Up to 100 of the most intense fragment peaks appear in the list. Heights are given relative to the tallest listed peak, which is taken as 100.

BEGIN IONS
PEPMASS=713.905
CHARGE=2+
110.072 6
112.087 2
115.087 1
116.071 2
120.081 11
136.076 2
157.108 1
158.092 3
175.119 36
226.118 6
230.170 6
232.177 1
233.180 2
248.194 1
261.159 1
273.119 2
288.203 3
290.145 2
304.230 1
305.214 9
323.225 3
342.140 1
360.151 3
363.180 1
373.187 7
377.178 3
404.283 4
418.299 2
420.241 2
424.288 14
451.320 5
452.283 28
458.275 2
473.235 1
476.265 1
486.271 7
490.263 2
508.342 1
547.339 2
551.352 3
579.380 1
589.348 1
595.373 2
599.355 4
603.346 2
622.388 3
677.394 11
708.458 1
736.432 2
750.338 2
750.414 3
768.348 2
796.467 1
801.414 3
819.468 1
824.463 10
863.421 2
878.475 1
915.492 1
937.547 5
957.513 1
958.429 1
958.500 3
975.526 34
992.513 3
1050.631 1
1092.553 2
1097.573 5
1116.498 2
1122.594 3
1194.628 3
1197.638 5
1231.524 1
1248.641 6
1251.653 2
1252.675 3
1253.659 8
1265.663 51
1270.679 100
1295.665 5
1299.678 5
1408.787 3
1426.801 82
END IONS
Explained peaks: 175.119 is y1, 290.145 is y2, 377.178 is y3, 490.263 is y4, 603.346 is y5, 750.414 is y6, 878.475 is y7, 975.526 is y8, 452.283 is b1, 677.394 is b3, 824.463 is b4, 937.547 is b5, 1050.631 is b6, 157.108 is y1-H2O, 158.092 is y1-NH3, 273.119 is y2-NH3, 360.151 is y3-NH3, 473.235 is y4-NH3, 957.513 is y8-H2O, 958.500 is y8-NH3, 424.288 is a1, 796.467 is a4, 1426.801 is p, 373.187 is PQF internal, 486.271 is PQFL internal, 599.355 is PQFLI internal, 112.087 is imm R-NH3, 120.081 is imm F, 305.214 is whole tag
Putative IDs:
1. (tmtpro)-FPQFLISDR (99%)
Mods: a TMTpro tag on the N-terminus
Cleavages seen: 8 of 8
Source protein: m7GpppN-mRNA hydrolase NUDT17 (NUDT17, A0A9F5II28)
Position in protein: 58-66
Species: Python bivittatus
Neutral mass: 1425.795 Da
Order not shown by the fragments: none

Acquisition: The sample comes from Python bivittatus. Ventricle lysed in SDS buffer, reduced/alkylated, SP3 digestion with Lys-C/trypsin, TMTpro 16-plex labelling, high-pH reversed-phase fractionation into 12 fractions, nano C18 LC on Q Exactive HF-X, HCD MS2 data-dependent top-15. The proteins were cleaved with trypsin. Instrument: Q Exactive HF-X. Fragment peaks have been charge-reduced to 1+ wherever their charge could be determined.